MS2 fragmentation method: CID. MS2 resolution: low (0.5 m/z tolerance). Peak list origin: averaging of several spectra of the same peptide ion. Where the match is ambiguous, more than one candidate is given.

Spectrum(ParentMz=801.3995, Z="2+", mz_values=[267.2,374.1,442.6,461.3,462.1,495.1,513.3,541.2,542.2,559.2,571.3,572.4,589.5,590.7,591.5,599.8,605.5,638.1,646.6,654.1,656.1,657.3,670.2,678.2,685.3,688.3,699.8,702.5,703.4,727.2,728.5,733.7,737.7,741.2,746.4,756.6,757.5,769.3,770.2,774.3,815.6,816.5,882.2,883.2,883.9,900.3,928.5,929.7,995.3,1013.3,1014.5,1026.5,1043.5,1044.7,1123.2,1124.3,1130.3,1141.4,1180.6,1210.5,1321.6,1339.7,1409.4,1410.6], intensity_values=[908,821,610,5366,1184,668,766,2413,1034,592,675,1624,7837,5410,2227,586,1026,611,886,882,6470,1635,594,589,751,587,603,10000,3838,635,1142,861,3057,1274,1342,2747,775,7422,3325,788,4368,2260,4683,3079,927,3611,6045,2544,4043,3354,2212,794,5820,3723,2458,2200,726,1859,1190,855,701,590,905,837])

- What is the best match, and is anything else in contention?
  EYEHDLLLQSQAR (confident)

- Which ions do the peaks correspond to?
    374.1 y3
  461.3 y4
  462.1 y4 isotope
  513.3 y9-H2O 2+
  541.2 b4-H2O
  542.2 b4-H2O isotope
  559.2 b4
  572.4 y5-NH3
  589.5 y5
  685.3 y6-NH3
  702.5 y6
  703.4 y6 isotope
  769.3 b6-H2O
  770.2 b6-H2O isotope
  815.6 y7
  816.5 y7 isotope
  900.3 b7
  928.5 y8
  1013.3 b8
  1026.5 y9-NH3
  1043.5 y9
  1044.7 y9 isotope
  1141.4 b9
  1180.6 y10
  1210.5 b10-H2O
  1339.7 b11-NH3

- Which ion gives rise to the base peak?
  m/z 702.5 is labelled y6, which refers to the last 6 residues (LQSQAR), charge 1+.

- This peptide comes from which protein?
  Uncharacterized methyltransferase C1B3.06c (SPAC1B3.06c, O13871), residues 163 to 175.

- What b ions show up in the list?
  b4, b7, b8 and b9.

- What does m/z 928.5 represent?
  The identity of the m/z 928.5 peak is y8: the last 8 residues (LLLQSQAR), charge 1+.